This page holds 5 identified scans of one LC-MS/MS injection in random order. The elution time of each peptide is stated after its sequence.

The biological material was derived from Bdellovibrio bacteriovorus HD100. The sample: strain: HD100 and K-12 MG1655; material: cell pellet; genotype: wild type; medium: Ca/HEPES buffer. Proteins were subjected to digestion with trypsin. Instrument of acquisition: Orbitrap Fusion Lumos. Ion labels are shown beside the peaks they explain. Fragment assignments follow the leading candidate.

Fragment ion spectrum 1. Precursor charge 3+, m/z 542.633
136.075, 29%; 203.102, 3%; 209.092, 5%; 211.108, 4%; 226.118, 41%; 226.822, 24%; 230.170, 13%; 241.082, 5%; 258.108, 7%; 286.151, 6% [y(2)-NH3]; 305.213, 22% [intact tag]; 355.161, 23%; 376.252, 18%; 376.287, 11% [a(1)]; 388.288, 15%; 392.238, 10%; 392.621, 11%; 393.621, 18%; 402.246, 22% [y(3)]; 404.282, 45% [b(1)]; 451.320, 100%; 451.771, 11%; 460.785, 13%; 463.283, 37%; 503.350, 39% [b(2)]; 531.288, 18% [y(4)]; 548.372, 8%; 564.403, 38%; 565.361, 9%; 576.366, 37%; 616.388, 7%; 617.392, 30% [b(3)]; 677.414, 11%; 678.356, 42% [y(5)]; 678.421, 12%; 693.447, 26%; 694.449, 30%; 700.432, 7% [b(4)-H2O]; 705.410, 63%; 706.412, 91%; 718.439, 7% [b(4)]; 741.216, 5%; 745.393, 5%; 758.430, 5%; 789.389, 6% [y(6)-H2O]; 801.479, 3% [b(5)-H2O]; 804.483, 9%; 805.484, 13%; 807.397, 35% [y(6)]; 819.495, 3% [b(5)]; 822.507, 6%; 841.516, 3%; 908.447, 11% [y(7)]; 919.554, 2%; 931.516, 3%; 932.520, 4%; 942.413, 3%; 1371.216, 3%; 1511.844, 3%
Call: (tmtpro)-VVNTTEFEVQR (99%)
tR = 60.2 min

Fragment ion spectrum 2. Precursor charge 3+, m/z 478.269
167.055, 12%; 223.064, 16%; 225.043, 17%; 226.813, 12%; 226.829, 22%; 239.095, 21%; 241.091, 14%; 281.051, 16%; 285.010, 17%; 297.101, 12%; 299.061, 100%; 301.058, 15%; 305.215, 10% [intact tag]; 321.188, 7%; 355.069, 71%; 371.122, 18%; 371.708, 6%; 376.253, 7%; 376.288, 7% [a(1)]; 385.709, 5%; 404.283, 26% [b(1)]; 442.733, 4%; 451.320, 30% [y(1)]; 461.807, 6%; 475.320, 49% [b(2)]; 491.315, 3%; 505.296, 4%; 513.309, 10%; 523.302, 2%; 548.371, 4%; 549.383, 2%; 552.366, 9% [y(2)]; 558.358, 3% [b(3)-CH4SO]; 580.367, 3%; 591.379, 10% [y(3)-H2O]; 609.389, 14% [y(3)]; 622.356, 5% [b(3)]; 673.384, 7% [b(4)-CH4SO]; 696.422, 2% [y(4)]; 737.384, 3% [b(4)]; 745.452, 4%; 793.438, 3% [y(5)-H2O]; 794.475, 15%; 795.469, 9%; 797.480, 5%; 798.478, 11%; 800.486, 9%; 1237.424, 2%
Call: (tmtpro)-VAM(ox)DSGTK(tmtpro) (99%)
tR = 37.4 min

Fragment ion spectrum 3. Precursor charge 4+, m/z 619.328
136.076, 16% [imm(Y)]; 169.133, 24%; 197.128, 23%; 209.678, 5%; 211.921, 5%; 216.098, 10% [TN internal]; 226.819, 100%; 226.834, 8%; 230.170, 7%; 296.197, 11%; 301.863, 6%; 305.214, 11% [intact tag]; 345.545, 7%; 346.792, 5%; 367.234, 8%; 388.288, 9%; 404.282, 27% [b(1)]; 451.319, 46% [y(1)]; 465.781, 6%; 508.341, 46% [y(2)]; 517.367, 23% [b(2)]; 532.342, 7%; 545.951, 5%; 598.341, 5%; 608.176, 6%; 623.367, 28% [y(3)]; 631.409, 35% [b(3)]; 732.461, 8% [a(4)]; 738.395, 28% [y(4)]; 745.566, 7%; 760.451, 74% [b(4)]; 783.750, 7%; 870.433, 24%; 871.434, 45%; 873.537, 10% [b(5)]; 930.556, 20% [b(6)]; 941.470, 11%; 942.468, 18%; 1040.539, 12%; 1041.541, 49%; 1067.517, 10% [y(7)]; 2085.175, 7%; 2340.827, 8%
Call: (tmtpro)-VLNELGYTNVEEADDGK(tmtpro) (99%)
tR = 75.4 min

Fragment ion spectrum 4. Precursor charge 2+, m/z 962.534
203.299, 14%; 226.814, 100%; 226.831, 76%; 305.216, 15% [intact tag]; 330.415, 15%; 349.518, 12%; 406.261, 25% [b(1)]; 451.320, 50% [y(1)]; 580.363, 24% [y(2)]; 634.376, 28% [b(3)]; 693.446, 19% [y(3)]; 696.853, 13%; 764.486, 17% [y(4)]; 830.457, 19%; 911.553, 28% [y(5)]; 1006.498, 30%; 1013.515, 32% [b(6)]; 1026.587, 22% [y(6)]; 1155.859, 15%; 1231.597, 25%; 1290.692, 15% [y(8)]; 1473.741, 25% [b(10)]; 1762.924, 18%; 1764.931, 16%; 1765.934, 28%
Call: (tmtpro)-TVEYTDFALEK(tmtpro) (99%)
tR = 74.1 min

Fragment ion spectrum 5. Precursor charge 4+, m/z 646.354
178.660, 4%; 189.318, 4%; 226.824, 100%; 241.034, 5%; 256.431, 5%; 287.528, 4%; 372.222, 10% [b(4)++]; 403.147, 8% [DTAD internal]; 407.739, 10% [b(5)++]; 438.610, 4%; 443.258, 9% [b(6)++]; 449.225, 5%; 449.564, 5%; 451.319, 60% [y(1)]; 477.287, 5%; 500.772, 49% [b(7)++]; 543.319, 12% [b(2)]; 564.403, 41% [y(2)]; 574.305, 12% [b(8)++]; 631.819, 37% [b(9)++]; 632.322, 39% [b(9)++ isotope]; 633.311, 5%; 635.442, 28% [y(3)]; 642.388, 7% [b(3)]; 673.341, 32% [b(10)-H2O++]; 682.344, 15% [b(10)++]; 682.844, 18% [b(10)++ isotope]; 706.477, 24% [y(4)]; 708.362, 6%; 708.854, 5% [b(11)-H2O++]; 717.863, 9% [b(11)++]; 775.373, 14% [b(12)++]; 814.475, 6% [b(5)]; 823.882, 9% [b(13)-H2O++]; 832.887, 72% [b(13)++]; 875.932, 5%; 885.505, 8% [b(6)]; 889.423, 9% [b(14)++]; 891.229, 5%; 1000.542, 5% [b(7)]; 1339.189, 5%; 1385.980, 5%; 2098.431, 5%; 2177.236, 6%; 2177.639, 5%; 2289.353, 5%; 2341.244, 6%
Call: (tmtpro)-THVTAADFDTADDIVAALK(tmtpro) (99%)
tR = 84.2 min